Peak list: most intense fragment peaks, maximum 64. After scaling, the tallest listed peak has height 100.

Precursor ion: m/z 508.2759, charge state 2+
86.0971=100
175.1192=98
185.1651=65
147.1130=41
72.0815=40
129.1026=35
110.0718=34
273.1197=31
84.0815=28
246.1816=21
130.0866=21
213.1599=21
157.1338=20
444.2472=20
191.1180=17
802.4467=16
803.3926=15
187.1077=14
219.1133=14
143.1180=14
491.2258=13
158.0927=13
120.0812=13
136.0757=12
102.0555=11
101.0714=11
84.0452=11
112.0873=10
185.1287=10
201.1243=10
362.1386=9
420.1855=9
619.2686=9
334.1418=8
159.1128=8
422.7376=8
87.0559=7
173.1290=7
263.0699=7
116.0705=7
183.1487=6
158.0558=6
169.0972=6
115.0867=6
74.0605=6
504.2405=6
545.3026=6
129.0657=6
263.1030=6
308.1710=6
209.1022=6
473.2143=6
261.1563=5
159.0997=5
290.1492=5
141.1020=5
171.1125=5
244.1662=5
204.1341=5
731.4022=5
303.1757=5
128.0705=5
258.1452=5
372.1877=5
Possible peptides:
  IVAIDDQNK (0.99)
Molecular formula: C43H74N12O16; Theoretical neutral mass: 1014.5346 Da; Error: +2.6 ppm; Protein: Fibronectin type-III domain-containing protein (let-805, Q9UB28); Residues: 407-415; Taxon: Caenorhabditis elegans; Observed mass: 1014.537 Da
Fragment assignments: 147.11 y1+ | 261.16 y2+ | 504.24 y4+ | 619.27 y5+ | 803.39 y7+ | 213.16 b2+ | 129.10 y1-H2O+ | 130.09 y1-NH3+ | 372.19 y3-NH3+ | 185.17 a2+ | 72.08 immonium V | 84.05 immonium Q-NH3 | 84.08 immonium K-NH3 | 86.10 immonium L/I | 87.06 immonium N | 101.07 immonium Q

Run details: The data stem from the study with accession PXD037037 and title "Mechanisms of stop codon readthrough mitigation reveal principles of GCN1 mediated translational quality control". The study's record names Caenorhabditis elegans and Homo sapiens. Peptides were produced with trypsin as the protease. Run on Q Exactive HF, fragmented with HCD.